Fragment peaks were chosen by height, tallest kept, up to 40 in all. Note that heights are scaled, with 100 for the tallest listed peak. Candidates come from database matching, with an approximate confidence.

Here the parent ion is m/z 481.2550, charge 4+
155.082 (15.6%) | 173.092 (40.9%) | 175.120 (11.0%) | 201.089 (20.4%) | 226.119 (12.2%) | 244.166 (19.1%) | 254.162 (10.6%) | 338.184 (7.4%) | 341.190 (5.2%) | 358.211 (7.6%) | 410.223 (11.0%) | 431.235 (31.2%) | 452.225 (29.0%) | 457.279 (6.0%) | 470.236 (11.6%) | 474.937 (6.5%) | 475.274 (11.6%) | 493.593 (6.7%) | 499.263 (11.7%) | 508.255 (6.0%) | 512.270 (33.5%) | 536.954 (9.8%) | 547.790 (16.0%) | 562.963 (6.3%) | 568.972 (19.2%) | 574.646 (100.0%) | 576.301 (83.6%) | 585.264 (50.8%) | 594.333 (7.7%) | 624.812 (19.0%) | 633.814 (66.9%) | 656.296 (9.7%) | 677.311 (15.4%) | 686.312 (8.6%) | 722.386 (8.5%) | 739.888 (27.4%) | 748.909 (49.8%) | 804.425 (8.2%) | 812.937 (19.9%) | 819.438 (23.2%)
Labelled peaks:
| m/z | ion |
|---|---|
| 244.166 | y2+ +PK |
| 358.211 | y3+ +N |
| 457.279 | y4+ +V |
| 594.333 | y5+ +H |
| 748.909 | y13++ |
| 812.937 | y14++ +Q |
| 574.646 | y15+++ +P |
| 431.235 | y15++++ |
| 201.089 | b2+ +AE |
| 804.425 | y14-NH3++ |
| 173.092 | a2+ |
| 338.184 | internal HSI |
Sequence: AEPQSQRPPHSIHVNPK
ID confidence: 90%
Bond coverage: 7 of 16
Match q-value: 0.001
Measured neutral mass: 1920.991 Da

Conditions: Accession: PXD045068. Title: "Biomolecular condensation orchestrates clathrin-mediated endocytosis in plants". Sample from Arabidopsis thaliana. Recorded for this sample: strain: PSB-D; material: cell suspension culture. Peptides were produced with trypsin as the protease. The measurements were made on Q Exactive.